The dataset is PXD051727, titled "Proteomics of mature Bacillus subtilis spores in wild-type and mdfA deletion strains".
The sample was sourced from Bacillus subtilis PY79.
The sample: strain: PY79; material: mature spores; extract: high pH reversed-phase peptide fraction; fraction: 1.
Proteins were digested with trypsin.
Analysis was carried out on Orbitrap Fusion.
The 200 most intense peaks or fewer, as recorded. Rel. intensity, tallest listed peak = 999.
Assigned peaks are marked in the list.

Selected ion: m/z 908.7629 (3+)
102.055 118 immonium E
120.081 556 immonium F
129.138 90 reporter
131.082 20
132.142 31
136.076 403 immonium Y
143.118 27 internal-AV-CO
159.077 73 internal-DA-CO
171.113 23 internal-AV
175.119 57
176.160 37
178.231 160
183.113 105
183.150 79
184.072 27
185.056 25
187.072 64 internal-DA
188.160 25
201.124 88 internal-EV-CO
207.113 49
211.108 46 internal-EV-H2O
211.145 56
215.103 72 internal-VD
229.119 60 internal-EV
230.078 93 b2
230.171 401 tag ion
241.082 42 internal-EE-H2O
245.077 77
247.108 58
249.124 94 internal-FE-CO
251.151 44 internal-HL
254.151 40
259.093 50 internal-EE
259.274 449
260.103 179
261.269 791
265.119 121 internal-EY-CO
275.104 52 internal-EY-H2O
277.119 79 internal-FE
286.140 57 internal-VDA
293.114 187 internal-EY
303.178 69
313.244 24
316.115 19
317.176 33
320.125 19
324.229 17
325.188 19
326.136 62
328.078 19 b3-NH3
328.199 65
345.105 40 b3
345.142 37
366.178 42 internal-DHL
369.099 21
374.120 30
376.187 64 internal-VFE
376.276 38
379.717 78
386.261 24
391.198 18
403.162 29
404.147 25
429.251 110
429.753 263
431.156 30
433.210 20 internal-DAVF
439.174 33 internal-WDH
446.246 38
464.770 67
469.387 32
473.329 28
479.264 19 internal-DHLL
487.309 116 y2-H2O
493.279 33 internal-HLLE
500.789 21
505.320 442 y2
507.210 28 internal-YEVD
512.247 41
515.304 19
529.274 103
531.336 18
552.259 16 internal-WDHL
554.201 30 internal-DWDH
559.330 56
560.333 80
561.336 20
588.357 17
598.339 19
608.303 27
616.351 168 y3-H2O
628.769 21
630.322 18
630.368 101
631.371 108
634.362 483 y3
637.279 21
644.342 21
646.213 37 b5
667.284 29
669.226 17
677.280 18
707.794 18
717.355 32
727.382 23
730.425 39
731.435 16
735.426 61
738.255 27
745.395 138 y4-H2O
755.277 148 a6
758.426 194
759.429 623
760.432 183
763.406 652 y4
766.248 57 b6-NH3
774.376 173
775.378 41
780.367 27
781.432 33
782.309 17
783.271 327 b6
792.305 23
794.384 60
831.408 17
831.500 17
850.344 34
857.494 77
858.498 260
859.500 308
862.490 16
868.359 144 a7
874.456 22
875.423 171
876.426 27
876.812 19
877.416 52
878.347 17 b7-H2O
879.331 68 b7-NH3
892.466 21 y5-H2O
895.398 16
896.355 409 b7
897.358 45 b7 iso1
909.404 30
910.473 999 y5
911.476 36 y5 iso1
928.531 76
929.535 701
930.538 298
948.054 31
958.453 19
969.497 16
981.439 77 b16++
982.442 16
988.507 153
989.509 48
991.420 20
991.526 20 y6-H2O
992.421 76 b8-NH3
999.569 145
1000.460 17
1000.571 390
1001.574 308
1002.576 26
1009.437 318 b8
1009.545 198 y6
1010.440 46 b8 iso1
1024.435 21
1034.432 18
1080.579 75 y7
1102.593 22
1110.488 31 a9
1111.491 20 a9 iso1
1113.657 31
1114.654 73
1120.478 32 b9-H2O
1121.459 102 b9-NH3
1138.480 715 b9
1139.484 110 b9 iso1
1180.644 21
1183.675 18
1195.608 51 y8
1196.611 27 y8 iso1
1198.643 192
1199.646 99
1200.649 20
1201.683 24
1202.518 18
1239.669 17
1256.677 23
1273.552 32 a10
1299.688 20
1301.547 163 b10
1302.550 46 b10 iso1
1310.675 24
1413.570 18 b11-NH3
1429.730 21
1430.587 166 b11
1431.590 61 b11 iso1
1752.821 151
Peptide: NDDWDHLLEYEVDAVFEEK[+229.1629]E
How sure: 90%
Mods: a TMT 6/10/11-plex tag on K19 | Monoisotopic mass: 2723.2442 Da | Explained intensity: 50% | Bonds covered: 16 of 19 | Protein: Septum site-determining protein DivIVA (divIVA, P71021) | Location: 145-164 | Precursor neutral mass: 2723.267 Da | Order not fixed by the main ion series: N1-D2, W4-D5, K19-E20